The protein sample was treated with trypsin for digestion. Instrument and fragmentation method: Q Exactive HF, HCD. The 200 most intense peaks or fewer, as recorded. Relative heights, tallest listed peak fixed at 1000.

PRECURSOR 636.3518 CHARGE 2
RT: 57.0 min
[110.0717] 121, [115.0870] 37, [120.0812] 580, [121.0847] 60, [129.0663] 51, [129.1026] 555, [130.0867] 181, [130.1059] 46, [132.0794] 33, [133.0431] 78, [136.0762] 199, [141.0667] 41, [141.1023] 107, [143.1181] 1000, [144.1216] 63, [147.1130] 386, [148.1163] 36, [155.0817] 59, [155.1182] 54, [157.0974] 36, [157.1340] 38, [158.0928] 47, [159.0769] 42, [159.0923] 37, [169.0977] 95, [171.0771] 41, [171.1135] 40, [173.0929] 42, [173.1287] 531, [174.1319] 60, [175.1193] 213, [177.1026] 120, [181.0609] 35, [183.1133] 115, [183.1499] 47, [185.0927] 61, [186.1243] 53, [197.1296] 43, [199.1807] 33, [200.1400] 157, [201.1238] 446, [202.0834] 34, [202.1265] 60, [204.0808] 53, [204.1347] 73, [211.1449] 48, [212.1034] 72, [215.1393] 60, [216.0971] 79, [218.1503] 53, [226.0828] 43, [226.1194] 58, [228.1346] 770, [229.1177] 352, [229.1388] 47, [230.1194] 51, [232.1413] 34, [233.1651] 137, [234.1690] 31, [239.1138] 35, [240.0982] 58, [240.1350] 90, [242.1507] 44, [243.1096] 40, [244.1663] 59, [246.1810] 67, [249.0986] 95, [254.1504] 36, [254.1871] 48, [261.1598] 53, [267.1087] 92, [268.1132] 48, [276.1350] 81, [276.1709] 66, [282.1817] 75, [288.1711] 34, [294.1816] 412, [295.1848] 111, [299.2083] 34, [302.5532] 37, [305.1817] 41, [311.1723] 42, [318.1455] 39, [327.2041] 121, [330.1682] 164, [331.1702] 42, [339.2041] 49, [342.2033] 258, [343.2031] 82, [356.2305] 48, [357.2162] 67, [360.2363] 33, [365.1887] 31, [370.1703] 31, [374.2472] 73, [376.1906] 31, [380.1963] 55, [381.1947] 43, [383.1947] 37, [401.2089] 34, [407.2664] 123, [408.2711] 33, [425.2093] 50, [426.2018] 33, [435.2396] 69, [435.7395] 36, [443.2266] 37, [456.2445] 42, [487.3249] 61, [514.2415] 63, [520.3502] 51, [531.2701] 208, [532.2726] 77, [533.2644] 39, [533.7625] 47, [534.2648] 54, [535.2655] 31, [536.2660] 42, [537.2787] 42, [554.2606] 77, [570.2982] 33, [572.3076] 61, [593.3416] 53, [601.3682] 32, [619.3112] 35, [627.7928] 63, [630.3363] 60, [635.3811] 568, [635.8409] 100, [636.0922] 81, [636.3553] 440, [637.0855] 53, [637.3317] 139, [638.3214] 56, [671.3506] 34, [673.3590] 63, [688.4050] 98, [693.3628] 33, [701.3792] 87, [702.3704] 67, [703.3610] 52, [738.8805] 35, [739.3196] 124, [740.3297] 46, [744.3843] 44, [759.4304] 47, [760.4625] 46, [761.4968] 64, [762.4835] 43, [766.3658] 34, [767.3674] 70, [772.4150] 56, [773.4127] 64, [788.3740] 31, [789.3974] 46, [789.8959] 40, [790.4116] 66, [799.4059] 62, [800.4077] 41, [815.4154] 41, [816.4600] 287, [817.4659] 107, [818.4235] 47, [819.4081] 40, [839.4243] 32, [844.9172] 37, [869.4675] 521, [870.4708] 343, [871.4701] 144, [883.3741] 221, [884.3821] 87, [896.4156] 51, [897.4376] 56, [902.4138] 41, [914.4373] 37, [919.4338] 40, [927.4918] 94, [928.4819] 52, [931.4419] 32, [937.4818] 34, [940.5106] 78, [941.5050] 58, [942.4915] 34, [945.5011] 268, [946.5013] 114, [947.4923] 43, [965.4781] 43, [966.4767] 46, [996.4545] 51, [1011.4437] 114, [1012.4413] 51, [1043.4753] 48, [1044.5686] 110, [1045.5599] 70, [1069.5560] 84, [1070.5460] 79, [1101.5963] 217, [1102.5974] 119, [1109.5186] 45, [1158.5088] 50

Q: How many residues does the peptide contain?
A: The peptide has 12 residues.

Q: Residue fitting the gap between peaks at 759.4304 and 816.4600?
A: gap=57.0296; residue=glycine (G); residue mass=57.0215

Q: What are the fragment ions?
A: y1-H2O at 129.1026, y1-NH3 at 130.0867, y1-H2O isotope at 130.1059, a1 at 143.1181, a1 isotope at 144.1216, y1 at 147.1130, y1 isotope at 148.1163, b1 at 171.1135, a2 at 200.1400, internal-GAS at 216.0971, b2 at 228.1346, b2 isotope at 229.1388, y2 at 246.1810, a3 at 299.2083, b3 at 327.2041, y3-H2O at 356.2305, y3-NH3 at 357.2162, internal-SNIQ at 443.2266, b4 at 456.2445, y4 at 487.3249, y5 at 601.3682, parent²⁺ at 636.3553, y6 at 688.4050, y7 at 759.4304, b8-H2O at 767.3674, y8 at 816.4600, y8 isotope at 817.4659, y9-H2O at 927.4918, y9-NH3 at 928.4819, y9 at 945.5011, y9 isotope at 946.5013, y10 at 1044.5686, y11 at 1101.5963, y11 isotope at 1102.5974

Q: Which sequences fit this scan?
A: (cam)-LGVEGASNIQVK, probability 85%; alternatively another sequence or form, probability 15%

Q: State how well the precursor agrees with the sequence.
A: The m/z calculates to 636.3513, so the error is +0.7 ppm.

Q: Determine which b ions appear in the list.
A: b1, b2, b3 and b4.

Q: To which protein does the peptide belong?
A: Apolipophorin (GEV33_014302, A0A8J6LD42), residues 817 to 828.

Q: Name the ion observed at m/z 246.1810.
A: The signal at m/z 246.1810 is annotated y2: the last 2 residues (VK), charge 1+.